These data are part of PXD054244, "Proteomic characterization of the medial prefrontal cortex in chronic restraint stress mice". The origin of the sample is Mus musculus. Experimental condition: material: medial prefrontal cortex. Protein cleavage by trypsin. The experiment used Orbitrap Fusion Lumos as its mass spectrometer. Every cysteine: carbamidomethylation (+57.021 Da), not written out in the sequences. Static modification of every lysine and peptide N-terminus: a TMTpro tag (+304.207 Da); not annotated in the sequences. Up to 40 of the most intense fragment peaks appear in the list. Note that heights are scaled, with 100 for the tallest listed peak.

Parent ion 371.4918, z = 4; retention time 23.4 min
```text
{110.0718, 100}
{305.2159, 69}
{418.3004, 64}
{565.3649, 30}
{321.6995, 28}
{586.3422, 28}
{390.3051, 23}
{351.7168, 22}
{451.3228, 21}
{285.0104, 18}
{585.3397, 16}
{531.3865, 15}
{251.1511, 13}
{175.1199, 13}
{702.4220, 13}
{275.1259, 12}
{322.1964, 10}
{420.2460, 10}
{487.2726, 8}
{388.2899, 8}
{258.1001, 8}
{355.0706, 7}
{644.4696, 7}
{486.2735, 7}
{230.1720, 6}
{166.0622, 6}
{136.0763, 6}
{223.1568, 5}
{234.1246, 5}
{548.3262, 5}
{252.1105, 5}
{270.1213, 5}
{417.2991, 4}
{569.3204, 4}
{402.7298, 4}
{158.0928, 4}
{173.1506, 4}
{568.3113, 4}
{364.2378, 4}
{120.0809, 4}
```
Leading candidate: LLLHHNK
Match confidence: 0.99
Other contenders: none in contention
Molecular formula: C56[13C]14H117N15[15N]4O15
Theoretical neutral mass: 1481.9328 Da
Precursor mass error: +3.6 ppm
Explained intensity: 66%
Backbone bonds with an ion: 6 of 6
Protein: Ras GTPase-activating protein 2 (Rasa2, P58069)
Precursor neutral mass: 1481.938 Da
Order taken from the database: none
Peaks accounted for:
y1: 451.32
y2: 565.36
y3: 702.42
y3^2: 351.72
y4^2: 420.25
b1: 418.30
b2: 531.39
b3: 644.47
a1: 390.31
int LH-CO: 223.16
int LH: 251.15
int HN: 252.11
int HH: 275.13
int LLH: 364.24
H immonium: 110.07
whole tag: 305.22